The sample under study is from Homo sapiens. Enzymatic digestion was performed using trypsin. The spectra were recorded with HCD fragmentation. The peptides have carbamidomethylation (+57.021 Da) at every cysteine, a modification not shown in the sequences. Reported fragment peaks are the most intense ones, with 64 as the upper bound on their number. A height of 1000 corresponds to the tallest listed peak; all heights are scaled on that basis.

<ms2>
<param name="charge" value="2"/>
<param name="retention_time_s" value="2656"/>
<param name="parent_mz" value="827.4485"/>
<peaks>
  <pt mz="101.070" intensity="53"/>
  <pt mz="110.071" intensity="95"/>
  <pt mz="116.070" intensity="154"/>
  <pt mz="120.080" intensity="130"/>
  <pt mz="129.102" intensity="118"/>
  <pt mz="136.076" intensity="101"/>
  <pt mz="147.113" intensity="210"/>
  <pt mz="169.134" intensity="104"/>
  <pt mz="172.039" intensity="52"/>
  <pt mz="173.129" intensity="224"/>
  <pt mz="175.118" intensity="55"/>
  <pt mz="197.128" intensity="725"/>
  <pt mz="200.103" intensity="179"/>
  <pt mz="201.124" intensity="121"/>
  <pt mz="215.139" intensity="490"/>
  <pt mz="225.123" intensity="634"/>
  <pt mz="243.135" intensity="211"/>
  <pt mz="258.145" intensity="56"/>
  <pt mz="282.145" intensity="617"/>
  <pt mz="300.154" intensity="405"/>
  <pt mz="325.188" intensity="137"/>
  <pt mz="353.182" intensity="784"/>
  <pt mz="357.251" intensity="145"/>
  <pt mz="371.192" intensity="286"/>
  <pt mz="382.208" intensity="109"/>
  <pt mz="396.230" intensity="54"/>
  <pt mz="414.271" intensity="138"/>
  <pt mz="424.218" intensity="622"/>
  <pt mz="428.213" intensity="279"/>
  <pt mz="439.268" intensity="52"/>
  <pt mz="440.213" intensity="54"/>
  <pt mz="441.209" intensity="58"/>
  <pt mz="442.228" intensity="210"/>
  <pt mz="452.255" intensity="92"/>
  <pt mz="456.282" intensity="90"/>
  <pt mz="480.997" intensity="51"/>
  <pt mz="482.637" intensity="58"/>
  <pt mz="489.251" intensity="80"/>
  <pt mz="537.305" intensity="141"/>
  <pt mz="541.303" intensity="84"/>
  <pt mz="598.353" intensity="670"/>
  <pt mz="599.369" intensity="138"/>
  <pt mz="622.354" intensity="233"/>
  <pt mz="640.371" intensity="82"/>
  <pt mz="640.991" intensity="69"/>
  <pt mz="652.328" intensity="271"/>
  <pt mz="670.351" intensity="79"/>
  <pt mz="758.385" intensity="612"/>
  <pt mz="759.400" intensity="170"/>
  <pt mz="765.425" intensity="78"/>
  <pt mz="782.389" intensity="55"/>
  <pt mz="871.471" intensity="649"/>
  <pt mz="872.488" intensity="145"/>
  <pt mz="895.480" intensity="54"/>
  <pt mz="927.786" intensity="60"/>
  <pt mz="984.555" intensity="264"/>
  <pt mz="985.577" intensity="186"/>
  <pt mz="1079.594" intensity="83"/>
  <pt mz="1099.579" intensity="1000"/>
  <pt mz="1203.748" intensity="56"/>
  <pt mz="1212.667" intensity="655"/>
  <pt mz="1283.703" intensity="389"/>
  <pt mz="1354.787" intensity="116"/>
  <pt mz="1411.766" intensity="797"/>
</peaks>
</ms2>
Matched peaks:
147.113  y1
357.251  y3
414.271  y4
598.353  y6
758.385  y7
871.471  y8
984.555  y9
1099.579  y10
1212.667  y11
1283.703  y12
1411.766  y14
243.135  b2
300.154  b3
371.192  b4
442.228  b5
670.351  b7
129.102  y1-18
225.123  b2-18
282.145  b3-18
353.182  b4-18
424.218  b5-18
537.305  b6-18
652.328  b7-18
765.425  b8-18
116.070  a1
215.139  a2
200.103  int(GAA)
Proposed peptide: (+42.01)-TVGAALDILCPSGPIK
Est. probability: 0.99
Modified residues: acetylation on the N-terminus; Chemical formula: C73H124N18O23S; Matched intensity: 71%; Bonds covered: 12 of 15; Source protein: Beta-galactosidase (GLB1, P16278); Protein's organism: Homo sapiens; Precursor neutral mass: 1652.882 Da